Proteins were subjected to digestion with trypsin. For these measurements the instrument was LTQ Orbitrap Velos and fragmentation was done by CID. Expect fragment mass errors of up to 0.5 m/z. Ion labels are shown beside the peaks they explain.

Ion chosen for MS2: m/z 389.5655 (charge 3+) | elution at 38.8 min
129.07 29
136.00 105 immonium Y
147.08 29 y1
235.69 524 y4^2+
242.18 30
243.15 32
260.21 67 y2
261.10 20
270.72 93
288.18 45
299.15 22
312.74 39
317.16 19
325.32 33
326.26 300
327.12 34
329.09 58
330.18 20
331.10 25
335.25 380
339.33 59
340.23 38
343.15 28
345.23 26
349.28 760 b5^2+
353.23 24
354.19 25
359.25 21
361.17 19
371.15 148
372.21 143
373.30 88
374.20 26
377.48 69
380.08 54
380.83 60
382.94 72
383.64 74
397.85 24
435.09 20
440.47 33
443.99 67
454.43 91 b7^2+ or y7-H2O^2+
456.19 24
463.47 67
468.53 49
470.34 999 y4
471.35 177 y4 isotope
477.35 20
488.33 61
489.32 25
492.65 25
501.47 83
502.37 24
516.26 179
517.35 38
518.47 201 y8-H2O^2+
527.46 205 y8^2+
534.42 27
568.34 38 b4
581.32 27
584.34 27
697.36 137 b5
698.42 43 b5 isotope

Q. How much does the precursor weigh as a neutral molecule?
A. 1165.675 Da, the result of (m/z minus 1.00728) times 3.

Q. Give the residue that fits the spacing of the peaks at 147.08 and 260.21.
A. Subtraction gives 113.13, which matches the residue mass of leucine or isoleucine (L/I) (113.08).

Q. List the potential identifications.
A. LKYYEPLLK (prob. 0.99)

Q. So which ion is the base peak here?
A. m/z 470.34, ion y4, the last 4 residues (PLLK), charge 1+.